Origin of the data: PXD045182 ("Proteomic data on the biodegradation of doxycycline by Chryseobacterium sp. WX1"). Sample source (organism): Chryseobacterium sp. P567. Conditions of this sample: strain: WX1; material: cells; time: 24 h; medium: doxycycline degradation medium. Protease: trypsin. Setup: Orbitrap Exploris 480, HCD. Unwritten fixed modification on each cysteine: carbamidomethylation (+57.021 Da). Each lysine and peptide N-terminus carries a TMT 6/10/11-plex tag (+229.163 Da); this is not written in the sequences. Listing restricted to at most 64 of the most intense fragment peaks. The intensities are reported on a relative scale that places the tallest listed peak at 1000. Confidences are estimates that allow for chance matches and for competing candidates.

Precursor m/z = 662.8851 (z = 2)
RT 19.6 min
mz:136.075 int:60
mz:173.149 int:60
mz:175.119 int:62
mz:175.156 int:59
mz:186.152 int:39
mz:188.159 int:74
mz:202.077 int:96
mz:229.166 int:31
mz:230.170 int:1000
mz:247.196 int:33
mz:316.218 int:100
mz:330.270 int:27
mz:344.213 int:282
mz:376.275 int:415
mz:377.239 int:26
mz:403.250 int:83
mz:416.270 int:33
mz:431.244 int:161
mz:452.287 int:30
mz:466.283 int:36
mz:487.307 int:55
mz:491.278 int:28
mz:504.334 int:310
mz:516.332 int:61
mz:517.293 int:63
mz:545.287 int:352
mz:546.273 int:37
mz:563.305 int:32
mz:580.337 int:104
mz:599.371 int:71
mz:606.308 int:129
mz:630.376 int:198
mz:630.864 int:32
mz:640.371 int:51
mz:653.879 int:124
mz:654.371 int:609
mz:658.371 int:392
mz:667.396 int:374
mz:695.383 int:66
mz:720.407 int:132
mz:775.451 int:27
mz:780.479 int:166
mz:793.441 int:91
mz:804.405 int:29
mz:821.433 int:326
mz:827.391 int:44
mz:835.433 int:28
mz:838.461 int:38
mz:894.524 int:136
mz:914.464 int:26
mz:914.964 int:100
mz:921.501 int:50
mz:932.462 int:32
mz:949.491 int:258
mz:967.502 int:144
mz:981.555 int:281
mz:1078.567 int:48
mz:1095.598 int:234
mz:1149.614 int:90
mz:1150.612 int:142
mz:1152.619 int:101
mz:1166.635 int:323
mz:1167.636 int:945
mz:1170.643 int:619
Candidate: NSNLYQK, probability 99%
Modified residues: only the fixed ones
Molecular formula: C53[13C]8H99N13[15N]2O17
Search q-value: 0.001
Observed mass: 1323.756 Da
Ions assigned:
  136.08 imm. Y
  230.17 intact tag
  316.22 a1+
  344.21 b1+
  376.28 y1+
  403.25 a2+
  431.24 b2+
  487.31 y2-NH3+
  491.28 y6++
  504.33 y2+
  517.29 a3+
  545.29 b3+
  630.38 a4+
  653.88 precursor-H2O++
  654.37 precursor-NH3++
  658.37 b4+
  667.40 y3+
  780.48 y4+
  793.44 a5+
  804.41 b5-NH3+
  821.43 b5+
  894.52 y5+
  921.50 a6+
  932.46 b6-NH3+
  949.49 b6+
  981.56 y6+